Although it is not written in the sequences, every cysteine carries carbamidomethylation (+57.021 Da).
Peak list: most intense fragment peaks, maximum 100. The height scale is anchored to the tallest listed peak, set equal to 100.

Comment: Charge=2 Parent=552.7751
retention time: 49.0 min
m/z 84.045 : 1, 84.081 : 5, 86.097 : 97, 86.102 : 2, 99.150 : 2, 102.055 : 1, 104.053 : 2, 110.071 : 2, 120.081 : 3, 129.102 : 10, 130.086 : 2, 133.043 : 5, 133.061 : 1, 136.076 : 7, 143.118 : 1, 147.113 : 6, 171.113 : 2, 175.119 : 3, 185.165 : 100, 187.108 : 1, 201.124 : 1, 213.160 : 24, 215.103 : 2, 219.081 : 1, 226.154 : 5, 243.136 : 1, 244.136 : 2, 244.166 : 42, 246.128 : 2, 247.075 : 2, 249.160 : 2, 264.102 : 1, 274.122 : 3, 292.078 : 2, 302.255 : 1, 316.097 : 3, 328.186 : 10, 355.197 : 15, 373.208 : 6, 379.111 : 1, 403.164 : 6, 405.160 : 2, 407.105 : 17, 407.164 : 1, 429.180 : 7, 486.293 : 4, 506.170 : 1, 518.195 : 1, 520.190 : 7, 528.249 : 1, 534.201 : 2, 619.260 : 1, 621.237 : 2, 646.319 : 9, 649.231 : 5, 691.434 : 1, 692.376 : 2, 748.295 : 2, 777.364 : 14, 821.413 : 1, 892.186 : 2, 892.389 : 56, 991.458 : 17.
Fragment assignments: 147.113: y_1 +K, 244.166: y_2 +P, 373.208: y_3 +E, 486.293: y_4 +I, 646.319: y_5 +C, 777.364: y_6 +M, 892.389: y_7 +D, 991.458: y_8 +V, 213.160: b_2 +IV, 328.186: b_3 +D, 619.260: b_5 +MC, 129.102: y_1-H2O, 130.086: y_1-NH3, 226.154: y_2-H2O, 355.197: y_3-H2O, 185.165: a_2, 187.108: int(VD-CO), 215.103: int(VD), 219.081: int(DM-CO), 243.136: int(IE), 246.128: int(CI-CO), 247.075: int(DM), 274.122: int(CI), 292.078: int(MC), 403.164: int(CIE), 405.160: int(MCI), 407.105: int(DMC), 506.170: int(VDMC), 520.190: int(DMCI), 534.201: int(MCIE), 84.045: imm. E-H2O, 84.081: imm. K-NH3, 86.097: imm. L/I, 102.055: imm. E, 104.053: imm. M, 133.043: imm. C(cam)
Possible identities:
- IVDMCIEPK (confidence 0.99)
Monoisotopic mass: 1103.5355 Da; Error: +0.1 ppm; Backbone bonds with an ion: 8 of 8; Source protein: Manganese stabilising protein (PsbO, D8LG03); Protein positions: 117-125; Taxon: Ectocarpus siliculosus; Residues the ladder does not order: none

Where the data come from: The sample material stems from Ectocarpus siliculosus. Conditions of this sample: strain: Ec32; material: histones from isolated nuclei; extract: acid-extracted histones, SDS-PAGE gel band, protease digest. Digestion of the proteins employed trypsin. Spectra were recorded on Q Exactive HF-X using HCD fragmentation.